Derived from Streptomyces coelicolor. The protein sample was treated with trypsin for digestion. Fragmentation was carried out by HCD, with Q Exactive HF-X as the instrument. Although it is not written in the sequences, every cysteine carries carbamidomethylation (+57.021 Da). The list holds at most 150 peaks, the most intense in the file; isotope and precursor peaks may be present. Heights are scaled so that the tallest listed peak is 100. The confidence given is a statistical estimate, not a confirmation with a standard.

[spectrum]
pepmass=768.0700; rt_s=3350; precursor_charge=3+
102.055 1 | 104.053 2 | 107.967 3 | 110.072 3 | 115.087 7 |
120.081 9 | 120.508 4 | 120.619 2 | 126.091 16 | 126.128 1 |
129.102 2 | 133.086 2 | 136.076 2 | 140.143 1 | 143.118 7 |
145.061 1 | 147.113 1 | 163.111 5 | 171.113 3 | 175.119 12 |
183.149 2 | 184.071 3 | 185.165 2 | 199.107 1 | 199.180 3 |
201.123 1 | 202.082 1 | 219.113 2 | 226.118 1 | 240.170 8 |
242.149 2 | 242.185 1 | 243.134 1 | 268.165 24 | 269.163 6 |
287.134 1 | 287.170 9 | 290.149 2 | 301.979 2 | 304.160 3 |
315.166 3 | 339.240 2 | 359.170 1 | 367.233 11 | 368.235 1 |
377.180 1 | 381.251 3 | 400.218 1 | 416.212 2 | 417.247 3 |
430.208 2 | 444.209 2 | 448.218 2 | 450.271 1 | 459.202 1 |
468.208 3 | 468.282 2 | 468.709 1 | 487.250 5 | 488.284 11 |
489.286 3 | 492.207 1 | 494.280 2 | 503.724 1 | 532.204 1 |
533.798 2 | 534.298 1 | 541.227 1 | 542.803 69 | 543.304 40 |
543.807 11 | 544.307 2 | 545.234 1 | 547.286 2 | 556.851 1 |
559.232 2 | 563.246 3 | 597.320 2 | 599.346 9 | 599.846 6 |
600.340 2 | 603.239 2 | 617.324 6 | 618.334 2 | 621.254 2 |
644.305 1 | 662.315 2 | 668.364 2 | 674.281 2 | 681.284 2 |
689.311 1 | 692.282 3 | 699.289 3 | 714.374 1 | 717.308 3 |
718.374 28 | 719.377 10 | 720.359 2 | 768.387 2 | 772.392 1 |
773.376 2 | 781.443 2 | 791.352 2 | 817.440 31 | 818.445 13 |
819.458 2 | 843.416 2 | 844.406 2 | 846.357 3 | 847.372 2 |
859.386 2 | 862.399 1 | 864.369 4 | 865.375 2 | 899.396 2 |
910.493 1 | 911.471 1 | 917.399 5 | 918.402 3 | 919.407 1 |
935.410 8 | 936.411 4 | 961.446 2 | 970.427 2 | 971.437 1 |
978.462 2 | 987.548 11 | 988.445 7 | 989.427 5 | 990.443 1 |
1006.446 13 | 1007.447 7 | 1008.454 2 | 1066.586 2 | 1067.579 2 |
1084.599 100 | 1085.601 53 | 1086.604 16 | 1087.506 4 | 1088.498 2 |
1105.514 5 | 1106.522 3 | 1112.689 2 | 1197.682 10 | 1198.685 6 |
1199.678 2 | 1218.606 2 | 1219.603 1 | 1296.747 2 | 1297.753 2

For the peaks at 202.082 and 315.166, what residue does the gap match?
gap=113.084; residue=leucine or isoleucine (L/I); residue mass=113.084

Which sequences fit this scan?
GSGIEDSAFAAVLPK(+42.01)VTEALER, probability 0.99

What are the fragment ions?
1084.599 → y9
542.803 → y9²⁺
1085.601 → y9 isotope
543.304 → y9²⁺ isotope
817.440 → y7
718.374 → y6
268.165 → int. PK(+42.01)
126.091 → immonium K(ac)-NH3
1086.604 → y9 2nd isotope
818.445 → y7 isotope
1006.446 → b11
175.119 → y1
543.807 → y9²⁺ 2nd isotope
987.548 → y8
367.233 → int. PK(+42.01)V
488.284 → y4
1197.682 → y10
719.377 → y6 isotope
599.346 → y10²⁺
120.081 → immonium F
287.170 → a4
935.410 → b10
240.170 → int. PK(+42.01)-CO
988.445 → b11-H2O
1007.447 → b11 isotope
143.118 → immonium K(ac)
617.324 → y5
1198.685 → y10 isotope
599.846 → y10²⁺ isotope
1105.514 → b12
917.399 → b10-H2O
864.369 → b9
936.411 → b10 isotope
1087.506 → b12-H2O
315.166 → b4
717.308 → b8
1106.522 → b12 isotope
304.160 → y2
184.071 → b3-H2O
381.251 → int. LPK(+42.01)
171.113 → int. GI
846.357 → b9-H2O
417.247 → y3
699.289 → b8-H2O
489.286 → y4 isotope
918.402 → b10-H2O isotope
1199.678 → y10 2nd isotope
290.149 → int. AFA
559.232 → b6
494.280 → y8²⁺
1067.579 → y9-NH3
533.798 → y9-H2O²⁺
668.364 → int. PK(+42.01)VTEA
242.149 → int. AAV
416.212 → a5
1296.747 → y11
444.209 → b5
468.282 → int. PK(+42.01)VT
597.320 → int. PK(+42.01)VTE
1066.586 → y9-H2O
865.375 → b9 isotope
1008.454 → b11 2nd isotope
544.307 → y9²⁺ 3rd isotope
219.113 → int. AF
1297.753 → y11 isotope
1218.606 → b13
202.082 → b3
368.235 → int. PK(+42.01)V isotope
1219.603 → b13 isotope
145.061 → b2
541.227 → b6-H2O
689.311 → a8
201.123 → int. VT
377.180 → int. SAFA
534.298 → y9-H2O²⁺ isotope
243.134 → int. IE
287.134 → y2-NH3
102.055 → immonium E
400.218 → y3-NH3
919.407 → b10-H2O 2nd isotope

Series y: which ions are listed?
y1, y2, y3, y4, y5, y6, y7, y8, y9, y10 and y11.

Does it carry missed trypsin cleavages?
No.